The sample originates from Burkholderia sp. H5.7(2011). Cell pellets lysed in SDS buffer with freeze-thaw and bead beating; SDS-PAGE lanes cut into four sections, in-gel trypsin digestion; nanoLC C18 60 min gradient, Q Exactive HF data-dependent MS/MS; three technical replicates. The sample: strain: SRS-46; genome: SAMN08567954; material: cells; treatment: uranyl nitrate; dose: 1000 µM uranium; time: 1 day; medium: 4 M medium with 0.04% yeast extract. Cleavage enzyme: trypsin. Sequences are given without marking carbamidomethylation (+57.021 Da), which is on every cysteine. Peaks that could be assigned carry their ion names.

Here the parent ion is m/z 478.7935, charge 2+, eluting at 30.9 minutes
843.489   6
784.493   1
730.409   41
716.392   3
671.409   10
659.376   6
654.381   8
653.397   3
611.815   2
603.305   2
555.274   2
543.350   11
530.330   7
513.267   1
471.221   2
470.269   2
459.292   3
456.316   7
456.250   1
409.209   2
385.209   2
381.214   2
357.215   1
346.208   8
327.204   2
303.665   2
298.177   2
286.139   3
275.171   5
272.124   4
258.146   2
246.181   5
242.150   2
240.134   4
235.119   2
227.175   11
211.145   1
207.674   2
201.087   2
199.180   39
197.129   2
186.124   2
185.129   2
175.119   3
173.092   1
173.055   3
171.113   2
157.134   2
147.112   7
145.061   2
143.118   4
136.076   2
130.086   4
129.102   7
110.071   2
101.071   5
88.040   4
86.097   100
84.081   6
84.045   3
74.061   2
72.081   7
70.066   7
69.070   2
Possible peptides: no peptide assigned
Precursor neutral mass: 955.572 Da